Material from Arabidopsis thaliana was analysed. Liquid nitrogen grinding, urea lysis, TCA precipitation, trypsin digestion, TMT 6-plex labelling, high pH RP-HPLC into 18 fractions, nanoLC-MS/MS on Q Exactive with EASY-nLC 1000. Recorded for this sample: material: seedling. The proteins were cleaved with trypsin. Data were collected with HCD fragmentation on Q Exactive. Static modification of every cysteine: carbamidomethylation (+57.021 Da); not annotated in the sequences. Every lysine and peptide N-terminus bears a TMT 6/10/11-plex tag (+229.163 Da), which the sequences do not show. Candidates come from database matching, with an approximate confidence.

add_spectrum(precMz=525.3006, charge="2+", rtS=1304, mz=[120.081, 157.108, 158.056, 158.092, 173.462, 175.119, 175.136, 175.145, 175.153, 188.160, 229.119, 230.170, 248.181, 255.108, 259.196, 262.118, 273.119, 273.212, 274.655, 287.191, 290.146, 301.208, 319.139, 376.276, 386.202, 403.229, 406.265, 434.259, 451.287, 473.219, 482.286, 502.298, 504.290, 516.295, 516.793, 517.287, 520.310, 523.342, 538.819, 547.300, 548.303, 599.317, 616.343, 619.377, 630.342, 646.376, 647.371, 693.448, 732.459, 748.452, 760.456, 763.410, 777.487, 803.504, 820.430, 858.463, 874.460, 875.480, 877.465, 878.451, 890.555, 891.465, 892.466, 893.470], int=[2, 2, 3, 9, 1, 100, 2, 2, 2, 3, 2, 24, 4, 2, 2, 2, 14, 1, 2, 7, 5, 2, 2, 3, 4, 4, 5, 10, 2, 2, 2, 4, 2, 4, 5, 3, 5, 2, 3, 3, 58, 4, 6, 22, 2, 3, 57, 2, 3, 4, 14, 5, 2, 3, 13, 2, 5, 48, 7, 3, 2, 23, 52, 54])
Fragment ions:
y(1) 175.119
b(3) 548.303
b(4) 647.371
b(6) 875.480
cleaved tag 230.170
a(4) 619.377
b(5) 760.456
y(2)-NH3 273.119
b(2) 434.259
y(1)-NH3 158.092
b(1) 287.191
y(5) 616.343
a(2) 406.265
y(2) 290.146
y(6) 763.410
a(3) 520.310
y(4) 502.298
precursor-H2O²⁺ 516.295
y(3) 403.229
y(3)-NH3 386.202
y(5)-NH3 599.317
a(5) 732.459
b(6)-NH3 858.463
int(ID) 229.119
a(1) 259.196
int(FN) 262.118
immonium F 120.081
y(1)-H2O 157.108
b(4)-NH3 630.342
Potential peptides:
1. GFNVIDR 99%
PTMs: only the fixed ones; Molecular formula: C44[13C]4H77N12[15N]O13; Precursor mass error: -0.2 ppm; Explained intensity: 65%; Bond coverage: 6 of 6; From protein: Peroxidase 22 (PER22, P24102); Protein's organism: Arabidopsis thaliana